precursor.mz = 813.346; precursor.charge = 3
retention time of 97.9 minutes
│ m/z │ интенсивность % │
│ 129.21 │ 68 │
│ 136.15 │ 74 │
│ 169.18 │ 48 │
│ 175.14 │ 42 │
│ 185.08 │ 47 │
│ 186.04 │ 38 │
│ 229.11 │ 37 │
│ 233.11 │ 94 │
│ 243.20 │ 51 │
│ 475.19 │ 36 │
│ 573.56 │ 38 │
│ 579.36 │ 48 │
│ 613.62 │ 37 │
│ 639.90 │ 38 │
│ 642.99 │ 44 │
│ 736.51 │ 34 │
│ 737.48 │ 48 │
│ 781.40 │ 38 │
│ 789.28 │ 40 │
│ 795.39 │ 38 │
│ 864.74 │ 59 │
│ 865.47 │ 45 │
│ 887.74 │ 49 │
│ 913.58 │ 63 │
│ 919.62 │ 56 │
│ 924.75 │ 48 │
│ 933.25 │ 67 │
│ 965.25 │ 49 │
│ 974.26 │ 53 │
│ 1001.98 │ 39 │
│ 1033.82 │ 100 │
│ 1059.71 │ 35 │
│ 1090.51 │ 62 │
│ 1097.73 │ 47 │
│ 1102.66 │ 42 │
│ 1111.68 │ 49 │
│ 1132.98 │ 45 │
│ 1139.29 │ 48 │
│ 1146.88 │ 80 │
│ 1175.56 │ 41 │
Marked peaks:
| m/z | ion |
|---|---|
| 136.15 | immonium Y |
| 175.14 | y1 |
| 613.62 | b11^2 |
| 737.48 | y11^2 |
| 965.25 | b9 |
| 1097.73 | y18^2 |
Interpretation: MIM(+15.99)DTAGNDPYCFVEFFEHR (70%); alternatively M(+15.99)IMDTAGNDPYCFVEFFEHR (20%)
The fragments leave the site open.
Measured neutral mass: 2437.016 Da

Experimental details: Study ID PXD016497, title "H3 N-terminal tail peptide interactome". The biological source of the sample is Xenopus laevis. Recorded for this sample: material: egg extract; extract: biotinylated H3.3 N-terminal tail peptide pull-down, streptavidin beads. Protease used: trypsin. Fragmentation was carried out by HCD, with Orbitrap Fusion as the instrument. Expect fragment mass errors of up to 0.5 m/z.